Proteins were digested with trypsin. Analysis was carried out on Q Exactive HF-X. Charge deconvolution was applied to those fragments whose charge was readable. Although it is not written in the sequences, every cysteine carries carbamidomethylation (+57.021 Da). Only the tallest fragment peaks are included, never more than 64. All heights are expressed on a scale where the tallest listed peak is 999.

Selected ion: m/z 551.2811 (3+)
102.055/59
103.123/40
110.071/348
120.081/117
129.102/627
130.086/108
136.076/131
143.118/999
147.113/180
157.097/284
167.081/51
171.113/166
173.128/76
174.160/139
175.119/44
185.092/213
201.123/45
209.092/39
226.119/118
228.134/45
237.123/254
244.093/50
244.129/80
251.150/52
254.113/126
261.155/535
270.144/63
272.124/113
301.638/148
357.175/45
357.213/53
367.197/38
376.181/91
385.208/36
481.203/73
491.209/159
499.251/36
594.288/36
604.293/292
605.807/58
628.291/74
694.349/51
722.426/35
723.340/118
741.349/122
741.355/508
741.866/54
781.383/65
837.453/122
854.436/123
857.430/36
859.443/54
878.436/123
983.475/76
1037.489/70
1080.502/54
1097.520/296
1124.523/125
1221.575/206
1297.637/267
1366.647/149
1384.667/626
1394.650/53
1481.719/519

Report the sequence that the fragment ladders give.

Precursor record: m/z 551.2811 | charge 3+ | neutral mass 1650.821 Da.

The y-ion series, read from the C-terminus, with a start of 19.018 (water plus a proton):
y1 147.113: +128.095 = K
y2 261.155: +114.042 = N
y3 376.181: +115.026 = a gap consistent with D
y4 491.209: +115.028 = D
y5 604.293: +113.084 = L/I
y6 741.355: +137.062 = H
y7 854.436: +113.081 = L/I
y8 983.475: +129.039 = E
y9 1097.520: +114.045 = N
y11 1297.637: +200.117 = maybe L/I + S, or T + V; order not shown
y12 1384.667: +87.030 = S
y13 1481.719: +97.052 = P
Intact peptide (MH+) less the final y ion: 170.11 = maybe A + V, or G + L/I; order not shown

These steps get as far as [gap 170.11]PS[gap 200.117]NELHLD[gap 115.026]NK, leaving the gaps open. Each L may be isoleucine.

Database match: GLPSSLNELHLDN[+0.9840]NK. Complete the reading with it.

- GL: calculated 170.106, observed 170.11
- SL: calculated 200.116, observed 200.117
- N[+0.9840]: calculated 115.027, observed 115.026
Peptide mass: 1650.821 Da (calculated).

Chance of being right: 0.98
Annotation: imm. E at 102.06, imm. H at 110.07, y1-H2O+ at 129.10, y1-NH3+ at 130.09, a2+ at 143.12, y1+ at 147.11, internal PS-CO at 157.10, internal PS-H2O at 167.08, b2+ at 171.11, internal SL-CO at 173.13, internal PS at 185.09, internal SL at 201.12, internal LN at 228.13, internal NE at 244.09, y2-NH3+ at 244.13, internal LH at 251.15, internal PSS-H2O at 254.11, y2+ at 261.16, internal PSS at 272.12, internal LNE at 357.18, y3+ at 376.18, internal LPSS at 385.21, internal HLDN[+0.9840] at 481.20, y4+ at 491.21, internal PSSLN at 499.25, y5+ at 604.29, y10++ at 605.81, internal PSSLNE at 628.29, y6-H2O+ at 723.34, y6+ at 741.36, y7+ at 854.44, y8+ at 983.48, y9-NH3+ at 1080.50, y9+ at 1097.52, y11+ at 1297.64, y12-H2O+ at 1366.65, y12+ at 1384.67, y13+ at 1481.72